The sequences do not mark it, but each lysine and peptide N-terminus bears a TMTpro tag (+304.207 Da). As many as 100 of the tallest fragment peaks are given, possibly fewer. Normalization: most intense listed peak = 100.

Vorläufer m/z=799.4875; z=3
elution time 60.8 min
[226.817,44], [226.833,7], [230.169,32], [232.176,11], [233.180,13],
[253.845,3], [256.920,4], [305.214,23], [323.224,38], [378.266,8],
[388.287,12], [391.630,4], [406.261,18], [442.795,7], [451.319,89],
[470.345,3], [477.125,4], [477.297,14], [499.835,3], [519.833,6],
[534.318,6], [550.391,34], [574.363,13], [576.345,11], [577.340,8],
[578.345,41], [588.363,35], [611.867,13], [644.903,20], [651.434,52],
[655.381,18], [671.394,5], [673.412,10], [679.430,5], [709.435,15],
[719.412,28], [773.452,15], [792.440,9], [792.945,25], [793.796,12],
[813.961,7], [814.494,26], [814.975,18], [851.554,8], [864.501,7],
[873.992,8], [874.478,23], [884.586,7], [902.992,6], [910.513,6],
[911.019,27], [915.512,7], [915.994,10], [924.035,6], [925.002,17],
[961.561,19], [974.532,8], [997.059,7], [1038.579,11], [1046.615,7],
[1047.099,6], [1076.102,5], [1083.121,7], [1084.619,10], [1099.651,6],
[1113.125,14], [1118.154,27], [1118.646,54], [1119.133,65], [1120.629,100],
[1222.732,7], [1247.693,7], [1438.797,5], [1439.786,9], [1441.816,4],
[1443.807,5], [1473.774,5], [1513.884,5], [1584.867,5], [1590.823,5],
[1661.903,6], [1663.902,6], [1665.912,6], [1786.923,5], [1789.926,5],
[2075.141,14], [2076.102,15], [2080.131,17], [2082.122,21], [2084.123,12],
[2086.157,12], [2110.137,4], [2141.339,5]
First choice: KFPGHLGAETVTVK, probability 99%
Modifications: only the fixed ones | Molecular formula: C92[13C]21H185N21[15N]6O28 | Theoretical neutral mass: 2395.4409 Da | Mass error: -0.1 ppm | Intensity explained: 23% | Cleavages seen: 9 of 13 | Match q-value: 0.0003 | Organism: Bdellovibrio bacteriovorus | Measured neutral mass: 2395.441 Da | Order taken from the database: K1-F2, P3-G4, A8-E9, T10-V11
Fragment matches:
  305.214 cleaved tag
  442.795 b(2)++
  451.319 y(1)
  519.833 b(4)++
  550.391 y(2)
  588.363 b(5)++
  644.903 b(6)++
  651.434 y(3)
  673.412 b(7)++
  773.452 b(9)++
  814.975 b(10)-H2O++
  851.554 y(5)
  864.501 b(11)-H2O++
  884.586 b(2)
  924.035 b(12)++

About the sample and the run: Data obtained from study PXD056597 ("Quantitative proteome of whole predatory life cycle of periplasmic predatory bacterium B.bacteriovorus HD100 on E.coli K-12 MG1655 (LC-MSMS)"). The analysed material came from Bdellovibrio bacteriovorus HD100. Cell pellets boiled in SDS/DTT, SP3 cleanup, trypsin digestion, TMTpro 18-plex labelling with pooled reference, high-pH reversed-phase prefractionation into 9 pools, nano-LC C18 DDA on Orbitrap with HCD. The sample: strain: HD100 and K-12 MG1655; material: cell pellet; genotype: wild type; medium: Ca/HEPES buffer. Enzyme: trypsin. The spectra were recorded on Orbitrap Fusion Lumos.